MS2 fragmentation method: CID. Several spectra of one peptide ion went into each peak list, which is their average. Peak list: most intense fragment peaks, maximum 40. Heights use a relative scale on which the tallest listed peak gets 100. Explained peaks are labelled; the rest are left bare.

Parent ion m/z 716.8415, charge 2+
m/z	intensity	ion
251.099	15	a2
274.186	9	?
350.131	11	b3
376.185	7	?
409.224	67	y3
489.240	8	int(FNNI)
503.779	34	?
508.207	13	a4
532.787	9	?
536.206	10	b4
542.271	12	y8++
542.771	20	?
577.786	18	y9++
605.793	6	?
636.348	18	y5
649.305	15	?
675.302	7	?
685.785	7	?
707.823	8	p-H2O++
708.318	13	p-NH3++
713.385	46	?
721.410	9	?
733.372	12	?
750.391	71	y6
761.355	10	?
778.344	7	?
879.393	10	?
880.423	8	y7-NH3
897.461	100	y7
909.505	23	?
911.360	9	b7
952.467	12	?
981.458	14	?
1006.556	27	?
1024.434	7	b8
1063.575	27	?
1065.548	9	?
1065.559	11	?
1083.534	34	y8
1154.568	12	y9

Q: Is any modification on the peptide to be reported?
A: No modification to report.

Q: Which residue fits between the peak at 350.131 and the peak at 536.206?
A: The residue mass of tryptophan (W) is 186.079, which matches the gap of 186.075.

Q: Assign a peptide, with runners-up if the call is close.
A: DYAWFNNIPHR
Match probability: 99%